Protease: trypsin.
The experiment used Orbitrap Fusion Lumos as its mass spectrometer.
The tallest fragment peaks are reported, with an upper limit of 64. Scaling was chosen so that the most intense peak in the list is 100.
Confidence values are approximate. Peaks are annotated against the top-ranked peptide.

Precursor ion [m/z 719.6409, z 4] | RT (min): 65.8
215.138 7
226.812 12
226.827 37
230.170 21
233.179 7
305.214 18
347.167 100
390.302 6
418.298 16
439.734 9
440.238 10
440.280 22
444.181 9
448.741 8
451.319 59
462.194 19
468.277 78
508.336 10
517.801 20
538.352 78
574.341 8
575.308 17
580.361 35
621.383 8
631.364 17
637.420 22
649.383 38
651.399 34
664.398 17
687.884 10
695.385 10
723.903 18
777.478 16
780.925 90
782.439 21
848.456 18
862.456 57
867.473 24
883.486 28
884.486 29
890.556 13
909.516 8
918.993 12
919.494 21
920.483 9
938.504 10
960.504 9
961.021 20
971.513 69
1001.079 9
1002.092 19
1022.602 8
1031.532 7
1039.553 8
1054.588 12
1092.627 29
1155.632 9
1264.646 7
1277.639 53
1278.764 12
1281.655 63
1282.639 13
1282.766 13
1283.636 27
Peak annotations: y1+ +K(+304.21) = 451.319, y2+ +S = 538.352, y3+ +V = 637.420, y5+ +N(+0.98)D = 867.473, y6+ +A = 938.504, y7+ +T = 1039.553, b6++ = 517.801, b7++ +I = 574.341, b8++ +N = 631.364, b10++ +QG = 723.903, b11++ +N = 780.925, b12++ +Y = 862.456, b13++ +L = 918.993, cleaved tag = 305.214, b13++ isotope = 919.494
Peptide call: (+304.21)-VVYRPDINQGNYLTAN(+0.98)DVSK(+304.21), very high, 98%
Mods: a TMTpro tag on the N-terminus, deamidation on N16 and a TMTpro tag on K20
Molecular formula: C115[13C]14H205N29[15N]4O40
Matched intensity: 30%
Cleavages seen: 12 of 19
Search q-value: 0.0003